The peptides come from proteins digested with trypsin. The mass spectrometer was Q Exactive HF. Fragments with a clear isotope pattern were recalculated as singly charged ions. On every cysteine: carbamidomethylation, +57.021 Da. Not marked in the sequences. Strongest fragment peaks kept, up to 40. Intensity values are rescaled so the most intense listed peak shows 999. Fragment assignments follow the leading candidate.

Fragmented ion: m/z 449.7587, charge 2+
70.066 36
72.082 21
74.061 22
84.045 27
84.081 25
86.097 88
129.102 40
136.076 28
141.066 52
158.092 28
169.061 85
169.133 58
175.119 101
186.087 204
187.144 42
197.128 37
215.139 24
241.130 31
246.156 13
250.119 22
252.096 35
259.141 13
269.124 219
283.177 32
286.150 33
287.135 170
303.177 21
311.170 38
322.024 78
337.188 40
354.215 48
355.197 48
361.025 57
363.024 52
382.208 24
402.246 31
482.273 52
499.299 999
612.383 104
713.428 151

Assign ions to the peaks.
- y1 +R, 175.12
- y2 +Q, 303.18
- y3 +V, 402.25
- y4 +P, 499.30
- y5 +L, 612.38
- y6 +T, 713.43
- b2 +AN, 186.09
- b3 +T, 287.14
- y2-17, 286.15
- y4-17, 482.27
- b2-17, 169.06
- b3-18, 269.12
- b4-18, 382.21
- a2, 158.09
- a3, 259.14
- int(PV-28), 169.13
- int(TL-28), 187.14
- int(PV), 197.13
- int(TL), 215.14
- imm P, 70.07
- imm V, 72.08
- imm T, 74.06
- imm Q-17, 84.05
- imm L/I, 86.10

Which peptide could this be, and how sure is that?
ANTLPVQR
Probability: 99%

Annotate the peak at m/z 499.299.
The annotation at m/z 499.299 is y4, which stands for the last 4 residues (PVQR), charge 1+.

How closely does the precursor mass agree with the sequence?
The calculated m/z equals 449.7589; accordingly, the error equals -0.4 ppm.

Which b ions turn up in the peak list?
b2 and b3.